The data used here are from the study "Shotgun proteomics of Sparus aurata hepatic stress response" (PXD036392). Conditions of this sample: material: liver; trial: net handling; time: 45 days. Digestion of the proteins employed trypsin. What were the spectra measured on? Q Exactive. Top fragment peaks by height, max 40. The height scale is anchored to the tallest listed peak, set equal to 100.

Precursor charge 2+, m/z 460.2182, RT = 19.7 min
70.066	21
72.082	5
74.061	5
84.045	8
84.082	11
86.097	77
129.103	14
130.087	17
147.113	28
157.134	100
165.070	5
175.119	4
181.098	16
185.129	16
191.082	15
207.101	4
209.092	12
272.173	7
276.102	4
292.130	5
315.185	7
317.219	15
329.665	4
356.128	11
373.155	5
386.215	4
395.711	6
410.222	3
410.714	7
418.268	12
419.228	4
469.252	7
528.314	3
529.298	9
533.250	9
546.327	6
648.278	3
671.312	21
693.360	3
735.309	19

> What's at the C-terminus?
Arginine [R].

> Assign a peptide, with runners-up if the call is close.
AISDM[Oxidation]NPR - confident, 99%

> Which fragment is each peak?
a2+ at 157.134; Imm-L/I at 86.097; Imm-P at 70.066; y6-CH4SO+ at 671.312; y6+ at 735.309; b2+ at 185.129; y4+ at 533.250; y4-CH4SO+ at 469.252; y2+ at 272.173; y1+ at 175.119; y3+ at 386.215
Further peaks fit a co-eluting peptide: EPM[Oxidation]QTGIK (2+, m/z 460.23): y1+ at 147.113; y3+ at 317.219; y4+ at 418.268; y5+ at 546.327; y6+ at 693.360